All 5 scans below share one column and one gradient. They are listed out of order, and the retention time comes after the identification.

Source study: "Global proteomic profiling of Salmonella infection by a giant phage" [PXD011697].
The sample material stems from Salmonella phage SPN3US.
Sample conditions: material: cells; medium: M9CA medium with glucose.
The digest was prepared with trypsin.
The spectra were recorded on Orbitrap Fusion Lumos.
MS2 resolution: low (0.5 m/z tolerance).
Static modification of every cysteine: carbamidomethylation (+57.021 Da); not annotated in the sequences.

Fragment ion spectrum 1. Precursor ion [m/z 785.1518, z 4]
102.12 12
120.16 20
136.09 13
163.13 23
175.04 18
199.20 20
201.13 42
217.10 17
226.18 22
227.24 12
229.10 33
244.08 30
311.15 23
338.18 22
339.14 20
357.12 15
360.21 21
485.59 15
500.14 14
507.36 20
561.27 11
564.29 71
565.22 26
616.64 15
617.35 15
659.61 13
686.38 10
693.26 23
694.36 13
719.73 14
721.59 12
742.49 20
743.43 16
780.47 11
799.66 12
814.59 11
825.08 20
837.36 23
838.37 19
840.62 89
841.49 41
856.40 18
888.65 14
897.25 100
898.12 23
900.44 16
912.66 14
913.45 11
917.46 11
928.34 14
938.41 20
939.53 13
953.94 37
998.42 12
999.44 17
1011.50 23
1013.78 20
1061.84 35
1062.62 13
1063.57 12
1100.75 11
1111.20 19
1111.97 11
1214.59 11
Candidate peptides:
- ENIYM(+15.99)HLVTDILLERPFVTGSEGFANR | 99%
Peak assignments:
102.12 12 a1
120.16 20 F immonium
136.09 13 Y immonium
163.13 23 none
175.04 18 y1
199.20 20 none
201.13 42 none
217.10 17 none
226.18 22 none
227.24 12 none
229.10 33 none
244.08 30 b2
311.15 23 none
338.18 22 none
339.14 20 none
357.12 15 b3
360.21 21 y3
485.59 15 none
500.14 14 none
507.36 20 y4
561.27 11 none
564.29 71 y5
565.22 26 y5 M+1
616.64 15 none
617.35 15 none
659.61 13 none
686.38 10 none
693.26 23 y6
694.36 13 y6 M+1
719.73 14 none
721.59 12 none
742.49 20 none
743.43 16 none
780.47 11 y7
799.66 12 none
814.59 11 none
825.08 20 none
837.36 23 y8
838.37 19 none
840.62 89 y15²⁺
841.49 41 none
856.40 18 none
888.65 14 none
897.25 100 y16²⁺
898.12 23 none
900.44 16 none
912.66 14 none
913.45 11 none
917.46 11 b7
928.34 14 none
938.41 20 y9
939.53 13 y9 M+1
953.94 37 y17²⁺
998.42 12 b8-H2O
999.44 17 b8-NH3
1011.50 23 y18²⁺
1013.78 20 none
1061.84 35 y19²⁺
1062.62 13 none
1063.57 12 none
1100.75 11 b18²⁺
1111.20 19 y20²⁺
1111.97 11 none
1214.59 11 none
Retention time: 111.7 min

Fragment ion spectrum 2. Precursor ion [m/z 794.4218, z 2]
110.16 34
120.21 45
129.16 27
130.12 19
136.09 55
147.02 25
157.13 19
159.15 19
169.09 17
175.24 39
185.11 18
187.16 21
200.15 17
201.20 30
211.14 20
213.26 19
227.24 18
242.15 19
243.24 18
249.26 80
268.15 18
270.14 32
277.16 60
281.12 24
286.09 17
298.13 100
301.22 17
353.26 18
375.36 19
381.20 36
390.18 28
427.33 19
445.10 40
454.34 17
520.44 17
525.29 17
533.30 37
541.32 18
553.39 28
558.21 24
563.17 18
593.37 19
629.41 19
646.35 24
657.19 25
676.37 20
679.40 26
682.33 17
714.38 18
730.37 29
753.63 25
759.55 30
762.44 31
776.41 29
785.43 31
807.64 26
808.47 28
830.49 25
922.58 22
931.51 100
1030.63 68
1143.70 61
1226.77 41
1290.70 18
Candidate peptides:
- CHM(+15.99)LVTALLGTVTR | 99%
Peak assignments:
110.16 34 H immonium
120.21 45 none
129.16 27 none
130.12 19 none
136.09 55 none
147.02 25 none
157.13 19 y1-H2O
159.15 19 none
169.09 17 none
175.24 39 y1
185.11 18 none
187.16 21 none
200.15 17 none
201.20 30 none
211.14 20 none
213.26 19 none
227.24 18 none
242.15 19 none
243.24 18 none
249.26 80 none
268.15 18 none
270.14 32 a2
277.16 60 none
281.12 24 none
286.09 17 none
298.13 100 b2
301.22 17 none
353.26 18 none
375.36 19 y3
381.20 36 none
390.18 28 none
427.33 19 none
445.10 40 b3
454.34 17 none
520.44 17 none
525.29 17 none
533.30 37 y5
541.32 18 none
553.39 28 none
558.21 24 b4
563.17 18 none
593.37 19 none
629.41 19 y6-NH3
646.35 24 y6
657.19 25 b5
676.37 20 none
679.40 26 none
682.33 17 none
714.38 18 y13²⁺
730.37 29 a6
753.63 25 none
759.55 30 y7
762.44 31 none
776.41 29 none
785.43 31 precursor-H2O²⁺
807.64 26 none
808.47 28 none
830.49 25 y8
922.58 22 none
931.51 100 y9
1030.63 68 y10
1143.70 61 y11
1226.77 41 none
1290.70 18 y12
Retention time: 82.3 min

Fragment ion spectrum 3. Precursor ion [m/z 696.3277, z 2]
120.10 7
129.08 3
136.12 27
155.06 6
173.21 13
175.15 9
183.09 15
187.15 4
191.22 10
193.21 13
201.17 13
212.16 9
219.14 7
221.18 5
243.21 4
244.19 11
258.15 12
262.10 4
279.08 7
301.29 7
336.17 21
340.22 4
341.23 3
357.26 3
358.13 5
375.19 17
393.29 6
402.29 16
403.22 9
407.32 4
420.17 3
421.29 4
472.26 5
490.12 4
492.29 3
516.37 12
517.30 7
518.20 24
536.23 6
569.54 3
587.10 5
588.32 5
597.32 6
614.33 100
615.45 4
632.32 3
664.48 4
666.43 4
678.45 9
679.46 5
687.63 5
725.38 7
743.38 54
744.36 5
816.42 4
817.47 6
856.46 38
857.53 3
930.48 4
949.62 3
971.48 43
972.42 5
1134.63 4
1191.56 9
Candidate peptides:
- EAGYDIEPDQVR | 99%
Peak assignments:
120.10 7 none
129.08 3 none
136.12 27 Y immonium
155.06 6 none
173.21 13 a2
175.15 9 y1
183.09 15 b2-H2O
187.15 4 none
191.22 10 none
193.21 13 none
201.17 13 b2
212.16 9 none
219.14 7 none
221.18 5 none
243.21 4 none
244.19 11 none
258.15 12 b3
262.10 4 none
279.08 7 none
301.29 7 none
336.17 21 none
340.22 4 none
341.23 3 none
357.26 3 none
358.13 5 none
375.19 17 none
393.29 6 a4
402.29 16 y3
403.22 9 none
407.32 4 none
420.17 3 none
421.29 4 b4
472.26 5 none
490.12 4 none
492.29 3 none
516.37 12 none
517.30 7 y4
518.20 24 b5-H2O
536.23 6 b5
569.54 3 none
587.10 5 none
588.32 5 none
597.32 6 y5-NH3
614.33 100 y5
615.45 4 y5 M+1
632.32 3 none
664.48 4 none
666.43 4 none
678.45 9 none
679.46 5 none
687.63 5 none
725.38 7 y6-H2O
743.38 54 y6
744.36 5 y6 M+1
816.42 4 none
817.47 6 none
856.46 38 y7
857.53 3 none
930.48 4 none
949.62 3 none
971.48 43 y8
972.42 5 none
1134.63 4 y9
1191.56 9 y10
Retention time: 53.3 min

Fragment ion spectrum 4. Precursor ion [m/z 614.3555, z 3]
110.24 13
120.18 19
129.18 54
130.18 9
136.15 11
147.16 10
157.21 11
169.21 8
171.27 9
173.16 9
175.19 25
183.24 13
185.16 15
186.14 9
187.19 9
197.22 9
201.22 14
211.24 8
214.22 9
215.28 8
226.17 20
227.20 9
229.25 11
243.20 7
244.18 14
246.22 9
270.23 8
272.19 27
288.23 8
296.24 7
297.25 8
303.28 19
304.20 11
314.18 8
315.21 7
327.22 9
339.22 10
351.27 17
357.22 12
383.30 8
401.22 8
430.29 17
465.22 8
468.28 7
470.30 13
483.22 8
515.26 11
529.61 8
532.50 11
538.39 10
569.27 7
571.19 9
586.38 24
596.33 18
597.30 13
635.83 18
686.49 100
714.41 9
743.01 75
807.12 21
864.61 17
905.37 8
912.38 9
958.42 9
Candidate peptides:
- LDKLTVIELDRDLAAR | 99%
Peak assignments:
110.24 13 none
120.18 19 none
129.18 54 none
130.18 9 none
136.15 11 none
147.16 10 none
157.21 11 y1-H2O
169.21 8 none
171.27 9 none
173.16 9 none
175.19 25 y1
183.24 13 none
185.16 15 none
186.14 9 none
187.19 9 none
197.22 9 none
201.22 14 a2
211.24 8 b2-H2O
214.22 9 none
215.28 8 none
226.17 20 none
227.20 9 none
229.25 11 none
243.20 7 none
244.18 14 none
246.22 9 y2
270.23 8 none
272.19 27 none
288.23 8 none
296.24 7 none
297.25 8 none
303.28 19 none
304.20 11 none
314.18 8 none
315.21 7 none
327.22 9 none
339.22 10 b3-H2O
351.27 17 y6²⁺
357.22 12 b3
383.30 8 none
401.22 8 none
430.29 17 y4
465.22 8 y8²⁺
468.28 7 none
470.30 13 b4
483.22 8 none
515.26 11 none
529.61 8 y9²⁺
532.50 11 none
538.39 10 none
569.27 7 none
571.19 9 none
586.38 24 y10²⁺
596.33 18 none
597.30 13 none
635.83 18 y11²⁺
686.49 100 y12²⁺
714.41 9 none
743.01 75 y13²⁺
807.12 21 y14²⁺
864.61 17 y15²⁺
905.37 8 none
912.38 9 none
958.42 9 none
Retention time: 66.4 min

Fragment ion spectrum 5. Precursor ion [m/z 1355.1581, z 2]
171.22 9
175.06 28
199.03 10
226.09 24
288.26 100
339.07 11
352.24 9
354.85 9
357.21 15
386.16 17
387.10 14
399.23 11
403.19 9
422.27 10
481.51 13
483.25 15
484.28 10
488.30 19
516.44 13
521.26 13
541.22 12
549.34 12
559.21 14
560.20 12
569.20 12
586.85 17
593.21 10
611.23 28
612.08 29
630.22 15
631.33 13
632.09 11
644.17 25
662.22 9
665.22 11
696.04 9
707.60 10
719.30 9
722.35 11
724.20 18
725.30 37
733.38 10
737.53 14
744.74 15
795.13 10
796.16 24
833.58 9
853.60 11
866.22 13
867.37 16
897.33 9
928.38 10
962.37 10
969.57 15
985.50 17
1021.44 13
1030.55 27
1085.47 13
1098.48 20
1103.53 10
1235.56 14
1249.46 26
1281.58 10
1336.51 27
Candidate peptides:
- ASENM(+15.99)TPQEYIGHHLNNLQLDLR | 99%
Peak assignments:
171.22 9 none
175.06 28 y1
199.03 10 none
226.09 24 none
288.26 100 y2 or b3
339.07 11 none
352.24 9 none
354.85 9 none
357.21 15 none
386.16 17 y3-NH3
387.10 14 none
399.23 11 none
403.19 9 y3
422.27 10 none
481.51 13 none
483.25 15 none
484.28 10 none
488.30 19 none
516.44 13 y4
521.26 13 a5
541.22 12 none
549.34 12 b5
559.21 14 none
560.20 12 none
569.20 12 none
586.85 17 none
593.21 10 none
611.23 28 none
612.08 29 none
630.22 15 none
631.33 13 none
632.09 11 none
644.17 25 y5
662.22 9 none
665.22 11 none
696.04 9 none
707.60 10 none
719.30 9 a7
722.35 11 none
724.20 18 none
725.30 37 none
733.38 10 none
737.53 14 none
744.74 15 none
795.13 10 none
796.16 24 none
833.58 9 none
853.60 11 none
866.22 13 none
867.37 16 none
897.33 9 none
928.38 10 none
962.37 10 none
969.57 15 none
985.50 17 y8
1021.44 13 none
1030.55 27 y17²⁺
1085.47 13 none
1098.48 20 y9
1103.53 10 none
1235.56 14 y10
1249.46 26 none
1281.58 10 none
1336.51 27 none
Retention time: 71.7 min